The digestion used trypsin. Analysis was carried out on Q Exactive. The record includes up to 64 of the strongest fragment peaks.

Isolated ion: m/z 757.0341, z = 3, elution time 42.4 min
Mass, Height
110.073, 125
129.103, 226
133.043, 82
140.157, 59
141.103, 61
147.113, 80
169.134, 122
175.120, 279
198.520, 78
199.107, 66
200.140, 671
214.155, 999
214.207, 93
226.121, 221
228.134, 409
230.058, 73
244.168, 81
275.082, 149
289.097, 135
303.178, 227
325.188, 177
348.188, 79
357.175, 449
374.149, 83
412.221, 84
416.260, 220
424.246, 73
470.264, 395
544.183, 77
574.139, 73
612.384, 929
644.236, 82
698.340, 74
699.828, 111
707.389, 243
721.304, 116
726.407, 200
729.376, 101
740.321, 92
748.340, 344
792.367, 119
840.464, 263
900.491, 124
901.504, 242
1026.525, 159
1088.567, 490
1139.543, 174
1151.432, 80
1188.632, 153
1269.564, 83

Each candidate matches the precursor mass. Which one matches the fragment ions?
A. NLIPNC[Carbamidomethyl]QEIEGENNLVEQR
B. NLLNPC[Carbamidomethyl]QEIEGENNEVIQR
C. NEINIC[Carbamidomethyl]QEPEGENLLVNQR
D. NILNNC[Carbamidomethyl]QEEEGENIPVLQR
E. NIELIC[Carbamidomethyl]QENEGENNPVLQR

E = NIELIC[Carbamidomethyl]QENEGENNPVLQR.

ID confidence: 0.99
Annotation: imm(C(cam)) at 133.04 | y1 at 175.12 | a2 at 200.14 | b2 at 228.13 | internal C[Carbamidomethyl]Q at 289.10 | y2 at 303.18 | b3 at 357.18 | y7-NH3++ at 412.22 | y3 at 416.26 | b4 at 470.26 | y5 at 612.38 | y12++ at 699.83 | y7 at 840.46 | y9 at 1026.53